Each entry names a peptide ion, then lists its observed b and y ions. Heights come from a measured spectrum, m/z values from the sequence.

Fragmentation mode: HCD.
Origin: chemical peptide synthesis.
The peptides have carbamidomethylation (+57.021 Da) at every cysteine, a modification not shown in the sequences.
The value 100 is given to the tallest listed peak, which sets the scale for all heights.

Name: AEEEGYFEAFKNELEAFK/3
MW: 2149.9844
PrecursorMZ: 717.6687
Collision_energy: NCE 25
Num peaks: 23
147.113 2 y1
201.087 58 b2
294.181 3 y2
330.130 11 b3
365.218 4 y3
459.172 4 b4
489.766 2 y8^2
494.261 2 y4
563.301 2 y9^2
598.819 5 y10^2
607.345 2 y5
663.340 7 y11^2
736.875 24 y12^2
818.406 9 y13^2
846.917 51 y14^2
850.430 4 y7
911.438 42 y15^2
975.960 100 y16^2
978.525 2 y8
1040.481 5 y17^2
1125.594 2 y9
1196.631 2 y10
1325.674 1 y11

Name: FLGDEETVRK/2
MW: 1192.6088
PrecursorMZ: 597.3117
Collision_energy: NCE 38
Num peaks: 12
147.113 9 y1
261.160 10 b2
303.214 4 y2
402.282 5 y3
467.235 4 y8^2
503.330 14 y4
523.777 3 y9^2
632.373 16 y5
761.415 29 y6
876.442 12 y7
933.464 100 y8
1046.548 14 y9

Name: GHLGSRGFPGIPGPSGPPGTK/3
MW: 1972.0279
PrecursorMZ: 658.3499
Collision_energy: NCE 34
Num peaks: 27
147.113 26 y1
195.088 53 b2
248.160 5 y2
308.172 15 b3
370.701 43 y8^2
399.211 9 y9^2
402.235 9 y4
406.712 11 b8^2
447.738 41 y10^2
455.238 10 b9^2
483.749 50 b10^2
499.287 39 y5
504.280 3 y11^2
540.291 9 b11^2
556.309 30 y6
581.317 4 y13^2
608.326 7 b6
643.341 25 y7
740.394 45 y8
797.415 69 y9
812.416 17 b8
833.439 9 y18^2
863.445 4 b19^2
889.981 11 y19^2
894.468 100 y10
966.490 67 b10
1079.574 49 b11

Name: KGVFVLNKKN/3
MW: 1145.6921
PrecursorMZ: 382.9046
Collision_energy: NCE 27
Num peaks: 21
133.061 18 y1
186.124 12 b2
252.150 5 y4^2
261.156 40 y2
266.168 4 b5^2
285.192 18 b3
308.692 30 y5^2
358.227 4 y6^2
389.251 19 y3
431.761 26 y7^2
432.261 100 b4
443.779 16 b8^2
481.295 7 y8^2
503.294 74 y4
509.806 39 y9^2
531.329 77 b5
616.378 67 y5
644.413 7 b6
715.446 12 y6
862.515 9 y7
886.551 5 b8